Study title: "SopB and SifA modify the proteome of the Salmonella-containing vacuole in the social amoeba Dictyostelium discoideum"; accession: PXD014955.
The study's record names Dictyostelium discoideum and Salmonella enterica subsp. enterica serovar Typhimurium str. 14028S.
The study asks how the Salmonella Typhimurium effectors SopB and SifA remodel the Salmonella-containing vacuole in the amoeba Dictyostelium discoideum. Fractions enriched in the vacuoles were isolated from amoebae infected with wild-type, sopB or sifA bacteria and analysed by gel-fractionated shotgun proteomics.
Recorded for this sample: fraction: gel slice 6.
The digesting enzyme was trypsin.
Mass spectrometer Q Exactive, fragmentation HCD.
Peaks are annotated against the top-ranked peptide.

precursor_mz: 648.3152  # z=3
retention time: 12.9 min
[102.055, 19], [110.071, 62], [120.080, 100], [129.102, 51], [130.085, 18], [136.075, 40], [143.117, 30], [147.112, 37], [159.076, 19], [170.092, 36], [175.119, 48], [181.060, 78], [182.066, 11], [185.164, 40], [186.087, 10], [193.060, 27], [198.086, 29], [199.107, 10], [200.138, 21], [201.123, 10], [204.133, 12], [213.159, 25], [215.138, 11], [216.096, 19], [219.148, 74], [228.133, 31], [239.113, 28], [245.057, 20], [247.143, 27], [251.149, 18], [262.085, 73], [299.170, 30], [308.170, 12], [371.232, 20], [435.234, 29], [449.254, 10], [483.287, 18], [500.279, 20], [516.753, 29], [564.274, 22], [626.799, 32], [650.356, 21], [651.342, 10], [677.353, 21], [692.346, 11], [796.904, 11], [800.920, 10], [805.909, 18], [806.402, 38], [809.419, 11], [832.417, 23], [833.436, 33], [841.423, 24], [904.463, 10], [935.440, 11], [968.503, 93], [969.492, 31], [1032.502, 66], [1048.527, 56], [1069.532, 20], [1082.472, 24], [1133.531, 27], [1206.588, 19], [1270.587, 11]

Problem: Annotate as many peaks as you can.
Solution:
immonium E	102.055
immonium H	110.071
y1	175.119
b2-CH4SO	198.086
b2-NH3	245.057
b2	262.085
internal ANI	299.170
y3	435.234
y4-CH4SO	500.279
y8++	516.753
y4	564.274
y10-H2O++	626.799
y5	677.353
y11++	692.346
y13-H2O++	796.904
y13++	805.909
y6	806.402
y14-H2O++	832.417
y14++	841.423
y7	935.440
y8	1032.502
y9	1133.531
y10	1270.587

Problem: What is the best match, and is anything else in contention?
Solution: {"NM(+15.99)ANIIHTPEEIEIM(+15.99)R": "firm, 99%"}

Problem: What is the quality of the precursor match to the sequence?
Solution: The deviation from the calculated m/z of 648.3169 is -2.6 ppm.

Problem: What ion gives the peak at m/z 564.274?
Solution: The peak at m/z 564.274 belongs to y4, i.e. the last 4 residues (EIMR), charge 1+.

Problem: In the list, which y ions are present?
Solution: y1, y3, y4, y5, y6, y7, y8, y9, y10, y11, y13 and y14.